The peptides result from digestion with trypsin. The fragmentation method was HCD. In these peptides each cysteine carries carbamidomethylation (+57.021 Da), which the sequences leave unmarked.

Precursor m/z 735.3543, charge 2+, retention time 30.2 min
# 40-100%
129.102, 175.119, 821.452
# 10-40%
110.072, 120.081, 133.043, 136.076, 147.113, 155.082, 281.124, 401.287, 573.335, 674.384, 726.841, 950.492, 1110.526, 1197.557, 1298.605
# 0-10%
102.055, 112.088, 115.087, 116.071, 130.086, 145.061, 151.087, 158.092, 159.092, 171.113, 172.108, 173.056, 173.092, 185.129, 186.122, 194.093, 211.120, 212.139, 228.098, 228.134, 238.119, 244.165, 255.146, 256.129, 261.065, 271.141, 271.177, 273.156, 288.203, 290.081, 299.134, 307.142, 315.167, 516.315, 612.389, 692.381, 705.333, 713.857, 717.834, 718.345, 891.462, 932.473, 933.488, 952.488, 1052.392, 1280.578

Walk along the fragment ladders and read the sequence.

For precursor m/z 735.3543 and charge 2+: neutral mass 1468.694 Da.

y ladder, read from the C-terminal end, beginning with water plus a proton (19.018):
y1 175.119: +156.101 = R
y2 288.203: +113.084 = L/I
y3 401.287: +113.084 = L/I
y4 516.315: +115.028 = D
y5 573.335: +57.020 = G
y6 674.384: +101.049 = T
y7 821.452: +147.068 = F
y8 950.492: +129.040 = E
y9 1110.526: +160.034 = C(+57.02)
y10 1197.557: +87.031 = S
y11 1298.605: +101.048 = T
Subtracting the last y ion from MH+: 171.10 = K with the terminal +43.01

b ions, from the N-terminus, starting at a proton (1.007):
b1 172.108: +171.101 = K with the terminal +43.01
b2 273.156: +101.048 = T

The assignment is [+43.0058]-KTSCEFTGDILR, and calculation gives its mass as 1468.698 Da. The steps do not tell L from I, so the letters chosen there are not shown by the ladders.

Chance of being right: 99%
Fragment ions: 175.119 [y1]; 288.203 [y2]; 401.287 [y3]; 516.315 [y4]; 573.335 [y5]; 674.384 [y6]; 821.452 [y7]; 950.492 [y8]; 1110.526 [y9]; 1197.557 [y10]; 1298.605 [y11]; 172.108 [b1]; 273.156 [b2]; 158.092 [y1-NH3]; 271.177 [y2-NH3]; 255.146 [b2-H2O]; 256.129 [b2-NH3]; 1052.392 [b9-NH3]; 726.841 [prec-NH3++]; 145.061 [internal GD-CO]; 173.056 [internal GD]; 290.081 [internal CE]; 102.055 [E immonium]; 112.088 [R-NH3 immonium]; 120.081 [F immonium]; 133.043 [C(cam) immonium]